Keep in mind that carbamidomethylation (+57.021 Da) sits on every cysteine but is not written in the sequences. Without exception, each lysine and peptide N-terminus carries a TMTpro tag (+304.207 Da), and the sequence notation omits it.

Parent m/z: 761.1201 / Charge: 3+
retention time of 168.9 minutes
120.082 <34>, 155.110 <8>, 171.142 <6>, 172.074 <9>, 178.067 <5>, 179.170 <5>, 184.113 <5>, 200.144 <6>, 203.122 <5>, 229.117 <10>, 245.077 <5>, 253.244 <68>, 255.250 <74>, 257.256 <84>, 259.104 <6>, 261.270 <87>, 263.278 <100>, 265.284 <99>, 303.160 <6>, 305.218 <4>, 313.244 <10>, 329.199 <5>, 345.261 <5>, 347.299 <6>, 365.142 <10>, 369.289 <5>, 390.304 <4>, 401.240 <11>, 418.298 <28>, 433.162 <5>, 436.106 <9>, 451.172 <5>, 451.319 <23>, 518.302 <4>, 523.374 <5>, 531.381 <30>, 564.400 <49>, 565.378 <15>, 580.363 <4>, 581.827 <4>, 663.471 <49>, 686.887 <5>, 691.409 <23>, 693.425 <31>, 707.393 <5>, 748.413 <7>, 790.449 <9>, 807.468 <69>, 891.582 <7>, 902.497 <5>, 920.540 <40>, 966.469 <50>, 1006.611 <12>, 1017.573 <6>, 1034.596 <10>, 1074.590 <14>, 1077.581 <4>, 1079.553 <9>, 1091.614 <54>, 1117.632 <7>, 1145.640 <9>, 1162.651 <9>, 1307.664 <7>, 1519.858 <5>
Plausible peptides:
- IFQNLNGALDEVVLK (confidence 0.99)
Observed mass: 2280.338 Da
Identified fragments:
120.082	immonium F
390.304	a1
418.298	b1
451.319	y1
564.400	y2
663.471	y3
693.425	b3
807.468	b4
891.582	y5
1006.611	y6
1017.573	b6-NH3
1034.596	b6
1074.590	b7-NH3
1091.614	b7
1162.651	b8

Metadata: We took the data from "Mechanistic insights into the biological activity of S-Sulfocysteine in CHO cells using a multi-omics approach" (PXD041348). Biological source: Cricetulus griseus. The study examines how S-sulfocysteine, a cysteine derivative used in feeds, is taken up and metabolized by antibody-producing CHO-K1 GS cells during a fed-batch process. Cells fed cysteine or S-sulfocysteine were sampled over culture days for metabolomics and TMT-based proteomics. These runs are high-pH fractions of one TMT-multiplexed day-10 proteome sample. Conditions of this sample: run type: fraction series; strain: CHO-K1 GS; material: cells; extract: tryptic peptides, high pH reversed-phase fraction; fraction: fraction 3. Protease: trypsin. Spectrometer: timsTOF Pro.